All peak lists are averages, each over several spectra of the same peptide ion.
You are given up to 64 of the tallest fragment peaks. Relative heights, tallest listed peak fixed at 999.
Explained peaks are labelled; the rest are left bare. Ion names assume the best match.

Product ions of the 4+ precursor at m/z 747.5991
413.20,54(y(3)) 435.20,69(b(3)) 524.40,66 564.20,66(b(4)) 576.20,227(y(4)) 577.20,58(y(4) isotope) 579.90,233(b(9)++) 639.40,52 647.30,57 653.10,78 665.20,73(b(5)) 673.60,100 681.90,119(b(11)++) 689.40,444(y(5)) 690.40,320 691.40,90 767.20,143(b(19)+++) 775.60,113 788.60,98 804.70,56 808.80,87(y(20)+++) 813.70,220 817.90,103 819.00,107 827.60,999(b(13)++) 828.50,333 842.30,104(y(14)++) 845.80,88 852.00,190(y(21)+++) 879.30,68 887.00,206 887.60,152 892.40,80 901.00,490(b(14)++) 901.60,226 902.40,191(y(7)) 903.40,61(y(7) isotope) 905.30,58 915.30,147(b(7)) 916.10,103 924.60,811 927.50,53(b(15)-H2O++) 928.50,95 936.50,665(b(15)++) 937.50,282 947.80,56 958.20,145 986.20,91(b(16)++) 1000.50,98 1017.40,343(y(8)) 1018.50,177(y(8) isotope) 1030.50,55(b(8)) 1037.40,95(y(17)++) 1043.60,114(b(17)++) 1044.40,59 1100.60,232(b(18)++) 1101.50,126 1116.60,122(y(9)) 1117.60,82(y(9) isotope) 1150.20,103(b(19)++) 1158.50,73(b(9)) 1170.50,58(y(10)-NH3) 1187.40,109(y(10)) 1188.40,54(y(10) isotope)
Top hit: Q(pyro)WHETLHDQFGQYFAVDNVLYHEK (very high)
Calculated mass: 2986.3675 Da; Explained intensity: 58%; Backbone bonds with an ion: 17 of 23; Source protein: Polyamine aminopropyltransferase (speE, P09158); Location: 6-29; Taxon: Escherichia coli

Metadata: The sample was prepared from Escherichia coli. Precursors were fragmented using CID. Expect fragment mass errors of up to 0.5 m/z.